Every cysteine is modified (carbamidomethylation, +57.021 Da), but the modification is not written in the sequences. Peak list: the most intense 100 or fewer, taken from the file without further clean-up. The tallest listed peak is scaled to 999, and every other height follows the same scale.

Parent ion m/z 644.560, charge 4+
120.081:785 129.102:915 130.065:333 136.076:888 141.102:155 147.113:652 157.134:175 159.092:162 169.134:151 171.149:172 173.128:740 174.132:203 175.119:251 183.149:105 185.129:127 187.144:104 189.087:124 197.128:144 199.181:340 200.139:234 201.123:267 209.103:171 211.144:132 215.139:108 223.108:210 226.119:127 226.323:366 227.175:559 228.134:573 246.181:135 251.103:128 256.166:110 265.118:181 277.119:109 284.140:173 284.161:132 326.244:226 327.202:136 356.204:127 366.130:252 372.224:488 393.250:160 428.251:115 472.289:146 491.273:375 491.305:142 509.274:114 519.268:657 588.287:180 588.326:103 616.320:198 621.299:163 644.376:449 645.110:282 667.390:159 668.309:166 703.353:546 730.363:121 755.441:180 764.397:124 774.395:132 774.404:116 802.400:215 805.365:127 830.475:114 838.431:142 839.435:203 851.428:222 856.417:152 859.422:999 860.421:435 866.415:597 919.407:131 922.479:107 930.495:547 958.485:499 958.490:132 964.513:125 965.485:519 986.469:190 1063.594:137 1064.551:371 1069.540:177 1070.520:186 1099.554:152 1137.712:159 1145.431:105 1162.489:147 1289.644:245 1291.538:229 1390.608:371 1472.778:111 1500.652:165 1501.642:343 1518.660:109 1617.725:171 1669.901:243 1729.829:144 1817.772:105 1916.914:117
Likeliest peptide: ARQYPWGVVQVENENHCDFVK [0.99]
PTMs: only the fixed ones
Chemical formula: C114H167N33O34S
Calculated mass: 2574.2074 Da
Explained intensity: 39%
Cleavages seen: 16 of 20
Observed mass: 2574.211 Da
Residues whose order the peaks leave open: A1-Q3, N13-E14, C17-D18
Assignments: 147.113: y1, 246.181: y2, 393.250: y3, 197.128: y3 2+, 668.309: y5, 805.365: y6, 919.407: y7, 1162.489: y9, 1291.538: y10, 1390.608: y11, 1518.660: y12, 1617.725: y13, 356.204: b3, 519.268: b4, 616.320: b5, 802.400: b6, 859.422: b7, 958.490: b8, 129.102: y1-H2O, 1500.652: y12-H2O, 1501.642: y12-NH3, 491.273: a4, 588.326: a5, 774.404: a6, 930.495: a8, 256.166: internal GVV, 327.202: internal VVQ, 120.081: imm. F, 136.076: imm. Y, 159.092: imm. W, 860.421: b7 isotope

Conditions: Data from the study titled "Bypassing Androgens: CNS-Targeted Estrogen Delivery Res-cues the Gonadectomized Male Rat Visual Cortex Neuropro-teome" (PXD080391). Species sampled: Rattus norvegicus. Experimental condition: strain: Brown Norway; material: visual cortex; treatment: orchiectomy. Protease used: trypsin. Acquisition instrument: Orbitrap Exploris 480.